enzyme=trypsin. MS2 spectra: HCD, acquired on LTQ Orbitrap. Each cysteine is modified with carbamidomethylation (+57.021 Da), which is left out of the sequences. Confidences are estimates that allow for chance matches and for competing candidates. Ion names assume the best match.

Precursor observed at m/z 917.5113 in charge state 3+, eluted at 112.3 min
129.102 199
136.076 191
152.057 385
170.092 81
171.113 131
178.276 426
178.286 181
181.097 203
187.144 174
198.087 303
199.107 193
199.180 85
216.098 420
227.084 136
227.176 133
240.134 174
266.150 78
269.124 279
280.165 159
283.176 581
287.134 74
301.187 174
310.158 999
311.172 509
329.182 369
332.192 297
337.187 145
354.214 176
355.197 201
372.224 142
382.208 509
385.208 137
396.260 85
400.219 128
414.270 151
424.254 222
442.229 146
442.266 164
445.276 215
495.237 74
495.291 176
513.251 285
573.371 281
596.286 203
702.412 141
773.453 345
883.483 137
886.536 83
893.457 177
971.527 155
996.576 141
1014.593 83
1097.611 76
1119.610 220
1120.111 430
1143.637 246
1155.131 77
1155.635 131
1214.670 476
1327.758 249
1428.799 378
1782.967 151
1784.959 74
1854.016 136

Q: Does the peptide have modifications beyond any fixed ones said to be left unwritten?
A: Yes, it has biotinylation on K12.

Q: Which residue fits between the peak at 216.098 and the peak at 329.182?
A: Between the peaks lies a gap of 113.084, matching leucine or isoleucine (L/I), for which the residue mass is 113.084.

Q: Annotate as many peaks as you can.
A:
311.172,b4-H2O
1214.670,y11
1120.111,y19^2+i
216.098,b3
1428.799,y13
329.182,b4
773.453,y7
198.087,b3-H2O
332.192,y3
513.251,int. SAK[Biotin]
573.371,y5
1327.758,y12
1143.637,y10
424.254,b5-H2O
1119.610,y19^2
445.276,y4
181.097,int. PT-H2O
129.102,y1-H2O
199.107,int. PT
495.291,b6-H2O
301.187,a4
442.266,b5
414.270,a5
1782.967,y14
442.229,int. IAEQ
702.412,y6
996.576,y9-H2O
385.208,int. PTVS
883.483,y14-NH3^2
1854.016,y15
227.176,int. IL
1155.635,y20^2+i
171.113,int. PT-CO
199.180,int. IL-CO
1014.593,y9
886.536,y8
1155.131,y20^2
495.237,int. SAK[Biotin]-H2O

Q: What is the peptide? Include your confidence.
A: {"GGTILAPTVSAK[Biotin]TIAEQLAEKINAK": "good, 90%"}

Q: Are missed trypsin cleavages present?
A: Yes; the enzyme missed 1, after K21.

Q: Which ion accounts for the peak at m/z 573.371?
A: m/z 573.371, ion y5, the last 5 residues (KINAK), charge 1+.